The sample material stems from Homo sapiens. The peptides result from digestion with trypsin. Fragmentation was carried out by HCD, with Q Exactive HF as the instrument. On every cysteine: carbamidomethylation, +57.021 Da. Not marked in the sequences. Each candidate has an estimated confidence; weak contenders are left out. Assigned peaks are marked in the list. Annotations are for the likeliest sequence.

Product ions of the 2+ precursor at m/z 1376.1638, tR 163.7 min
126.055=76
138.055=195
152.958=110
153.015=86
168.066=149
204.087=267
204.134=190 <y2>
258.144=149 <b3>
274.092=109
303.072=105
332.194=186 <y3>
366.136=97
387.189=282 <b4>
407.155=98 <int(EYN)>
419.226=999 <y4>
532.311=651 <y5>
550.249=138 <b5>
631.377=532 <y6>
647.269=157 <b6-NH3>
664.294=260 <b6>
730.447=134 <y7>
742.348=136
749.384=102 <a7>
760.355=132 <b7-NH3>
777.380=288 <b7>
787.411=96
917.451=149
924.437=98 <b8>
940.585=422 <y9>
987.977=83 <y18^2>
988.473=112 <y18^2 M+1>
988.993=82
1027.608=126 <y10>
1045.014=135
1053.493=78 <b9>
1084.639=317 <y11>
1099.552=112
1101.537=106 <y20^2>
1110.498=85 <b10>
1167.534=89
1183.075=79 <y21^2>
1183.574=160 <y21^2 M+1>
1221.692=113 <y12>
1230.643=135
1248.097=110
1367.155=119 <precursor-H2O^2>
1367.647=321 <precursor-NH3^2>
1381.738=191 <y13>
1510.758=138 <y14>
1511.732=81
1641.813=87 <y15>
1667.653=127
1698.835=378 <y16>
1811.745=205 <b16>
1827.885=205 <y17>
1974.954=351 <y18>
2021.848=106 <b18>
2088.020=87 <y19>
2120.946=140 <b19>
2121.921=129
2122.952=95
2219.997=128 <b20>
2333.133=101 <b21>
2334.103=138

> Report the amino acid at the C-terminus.
Residue: lysine (K).

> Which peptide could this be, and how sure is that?
1. SAVEYNIFEGMECHGSPLVVISQGK - firm, 99%